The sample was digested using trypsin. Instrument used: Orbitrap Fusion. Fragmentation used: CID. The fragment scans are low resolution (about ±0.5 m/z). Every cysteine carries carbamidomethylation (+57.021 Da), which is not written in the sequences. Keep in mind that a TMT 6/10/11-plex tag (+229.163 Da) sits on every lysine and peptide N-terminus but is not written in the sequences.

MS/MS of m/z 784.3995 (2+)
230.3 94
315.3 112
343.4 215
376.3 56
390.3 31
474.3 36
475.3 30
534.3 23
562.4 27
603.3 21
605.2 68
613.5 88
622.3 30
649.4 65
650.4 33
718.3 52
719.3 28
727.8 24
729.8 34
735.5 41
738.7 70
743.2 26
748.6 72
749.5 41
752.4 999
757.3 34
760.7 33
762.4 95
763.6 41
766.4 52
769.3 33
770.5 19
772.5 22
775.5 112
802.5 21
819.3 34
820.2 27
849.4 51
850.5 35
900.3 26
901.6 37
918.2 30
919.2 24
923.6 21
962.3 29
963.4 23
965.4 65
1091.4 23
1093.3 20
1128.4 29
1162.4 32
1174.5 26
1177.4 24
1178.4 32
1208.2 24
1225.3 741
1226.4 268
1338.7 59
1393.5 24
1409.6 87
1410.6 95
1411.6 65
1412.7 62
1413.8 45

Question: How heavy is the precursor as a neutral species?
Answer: Result 1566.784 Da; calc: (m/z − 1.00728) × 2.

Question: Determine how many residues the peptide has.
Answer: 11 amino acid residues.

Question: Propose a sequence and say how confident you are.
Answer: IPYGQCTIACR
Assignment confidence: 99%

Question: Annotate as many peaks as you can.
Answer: 1225.3 = y10+; 1226.4 = y10+ 13C; 343.4 = b1+; 315.3 = a1+; 775.5 = precursor-H2O++; 762.4 = y6-H2O+; 613.5 = y10++; 965.4 = y8+; 1128.4 = y9+; 1393.5 = b10+